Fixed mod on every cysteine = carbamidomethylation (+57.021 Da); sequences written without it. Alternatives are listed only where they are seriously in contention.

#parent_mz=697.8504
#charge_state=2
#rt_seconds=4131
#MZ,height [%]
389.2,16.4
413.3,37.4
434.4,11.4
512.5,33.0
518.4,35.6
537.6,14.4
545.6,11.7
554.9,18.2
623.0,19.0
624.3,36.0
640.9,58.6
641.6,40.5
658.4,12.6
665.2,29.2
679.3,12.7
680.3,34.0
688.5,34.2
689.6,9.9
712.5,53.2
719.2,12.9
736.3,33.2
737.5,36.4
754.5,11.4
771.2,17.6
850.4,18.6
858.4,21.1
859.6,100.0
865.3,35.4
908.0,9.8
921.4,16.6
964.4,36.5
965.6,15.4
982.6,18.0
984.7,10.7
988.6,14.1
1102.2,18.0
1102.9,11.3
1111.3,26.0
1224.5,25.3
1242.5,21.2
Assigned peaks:
413.3 → y3+ +FLK(+6)
512.5 → y4+ +V
712.5 → y6+ +AE
859.6 → y7+ +F
988.6 → y8+ +E
1102.9 → y9+ +N
754.5 → b6+
982.6 → b8+ +EV
1242.5 → b10+ +FL
389.2 → b3-H2O+
518.4 → b4-H2O+
736.3 → b6-H2O+
964.4 → b8-H2O+
1224.5 → b10-H2O+
688.5 → precursor-H2O++
965.6 → b8-H2O+ 13C
Hits: {"EYNEFAEVFLK(+6)": "99%"}
Chemical formula: C60[13C]6H93N13O20 | Calculated monoisotopic mass: 1393.6861 Da | Precursor error: +0.1 ppm | Explained intensity: 48% | Backbone bonds with an ion: 8 of 10 | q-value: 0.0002 | Organism: Mus musculus | Order not shown by the fragments: E1-Y2, F9-L10

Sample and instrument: The sample is from Mus musculus. Recorded for this sample: strain: TtT/GF; material: cultured cells; silac mix: vehicle (light) and TGFβ (heavy); fraction: fraction 2. Protease for the digest: trypsin. Instrument | LTQ Orbitrap. Fragment m/z values are accurate only to about 0.5.